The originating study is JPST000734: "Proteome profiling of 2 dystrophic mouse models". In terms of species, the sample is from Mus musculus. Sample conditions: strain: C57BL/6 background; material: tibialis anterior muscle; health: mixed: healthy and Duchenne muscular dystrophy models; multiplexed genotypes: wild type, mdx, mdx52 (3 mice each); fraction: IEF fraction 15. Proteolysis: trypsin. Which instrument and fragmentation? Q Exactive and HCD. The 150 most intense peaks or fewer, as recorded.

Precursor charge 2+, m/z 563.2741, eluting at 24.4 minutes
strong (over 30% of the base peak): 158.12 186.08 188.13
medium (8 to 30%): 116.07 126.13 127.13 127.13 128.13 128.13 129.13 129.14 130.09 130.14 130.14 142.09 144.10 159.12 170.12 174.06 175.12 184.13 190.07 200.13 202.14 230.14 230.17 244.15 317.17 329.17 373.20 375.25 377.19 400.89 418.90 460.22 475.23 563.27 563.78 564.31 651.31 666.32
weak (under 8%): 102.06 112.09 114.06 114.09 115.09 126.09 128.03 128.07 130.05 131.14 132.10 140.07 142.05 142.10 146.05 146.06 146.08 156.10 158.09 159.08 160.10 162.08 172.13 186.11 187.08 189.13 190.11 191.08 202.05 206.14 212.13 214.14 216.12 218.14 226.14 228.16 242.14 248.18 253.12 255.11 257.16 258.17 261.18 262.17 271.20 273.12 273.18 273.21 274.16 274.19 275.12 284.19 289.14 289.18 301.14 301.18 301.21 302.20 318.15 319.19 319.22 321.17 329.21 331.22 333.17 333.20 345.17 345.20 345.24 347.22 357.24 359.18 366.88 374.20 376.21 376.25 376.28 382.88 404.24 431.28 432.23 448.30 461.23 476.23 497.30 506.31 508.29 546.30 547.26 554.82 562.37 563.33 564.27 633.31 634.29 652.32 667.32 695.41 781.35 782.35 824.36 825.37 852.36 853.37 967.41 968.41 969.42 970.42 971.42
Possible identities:
1) (tmt)-DDSSW(diox)VR 0.40
2) something unlisted 0.60
Measured neutral mass: 1124.534 Da
Peak annotations:
175.12 → y1
274.19 → y2
666.32 → y5
781.35 → y6
345.20 → b1
460.22 → b2
547.26 → b3
634.29 → b4
852.36 → b5
158.09 → y1-NH3
257.16 → y2-NH3
475.23 → y3-NH3
432.23 → a2
824.36 → a5
563.27 → parent(2+)
112.09 → R-NH3 immonium
230.17 → cleaved tag
126.13 → reporter
127.13 → reporter
127.13 → reporter
128.13 → reporter
128.13 → reporter
129.13 → reporter
129.14 → reporter
130.14 → reporter
130.14 → reporter
131.14 → reporter
461.23 → b2 iso1
476.23 → y3-NH3 iso1
563.78 → parent(2+) iso1
564.27 → parent(2+) iso2
667.32 → y5 iso1
782.35 → y6 iso1
825.37 → a5 iso1
853.37 → b5 iso1